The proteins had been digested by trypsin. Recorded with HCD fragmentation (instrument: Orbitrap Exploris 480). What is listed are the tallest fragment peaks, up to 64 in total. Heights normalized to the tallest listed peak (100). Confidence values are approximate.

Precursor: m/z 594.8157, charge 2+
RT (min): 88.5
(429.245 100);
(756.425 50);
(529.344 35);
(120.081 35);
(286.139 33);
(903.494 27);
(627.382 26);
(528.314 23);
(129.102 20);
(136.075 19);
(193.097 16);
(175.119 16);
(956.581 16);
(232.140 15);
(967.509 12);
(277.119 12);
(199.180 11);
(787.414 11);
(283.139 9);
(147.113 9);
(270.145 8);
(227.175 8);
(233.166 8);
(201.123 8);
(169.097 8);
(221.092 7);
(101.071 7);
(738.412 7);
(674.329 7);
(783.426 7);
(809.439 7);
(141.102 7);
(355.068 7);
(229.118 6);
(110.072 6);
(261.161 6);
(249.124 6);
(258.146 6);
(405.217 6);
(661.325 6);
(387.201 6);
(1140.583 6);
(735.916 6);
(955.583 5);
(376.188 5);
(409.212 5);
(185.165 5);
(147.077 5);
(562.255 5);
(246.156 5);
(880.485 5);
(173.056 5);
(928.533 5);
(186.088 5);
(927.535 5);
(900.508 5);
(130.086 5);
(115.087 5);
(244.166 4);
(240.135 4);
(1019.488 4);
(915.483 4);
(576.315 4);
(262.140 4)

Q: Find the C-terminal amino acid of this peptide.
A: It is lysine (K).

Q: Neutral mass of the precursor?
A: (m/z − 1.00728) × 2 = 1187.617 Da.

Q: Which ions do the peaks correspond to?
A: y1 +K 147.11; y4 +PGQ 429.25; y5 +V 528.31; y6 +V 627.38; y7 +E 756.43; y8 +F 903.49; b2 +GD 173.06; b3 +L 286.14; b5 +FE 562.26; b6 +V 661.33; y1-H2O 129.10; y1-NH3 130.09; y7-H2O 738.41; a3 258.15; internal-GQ 186.09; internal-DL-CO 201.12; internal-DL 229.12; internal-LF-CO 233.17; internal-FE-CO 249.12; internal-LF 261.16; internal-FE 277.12; internal-PGQ 283.14; internal-DLF 376.19; imm Q 101.07; imm F 120.08

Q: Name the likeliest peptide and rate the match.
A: GDLFEVVPGQK, very strong

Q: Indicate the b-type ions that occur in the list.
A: b2, b3, b5 and b6.

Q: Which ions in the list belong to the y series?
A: y1, y4, y5, y6, y7 and y8.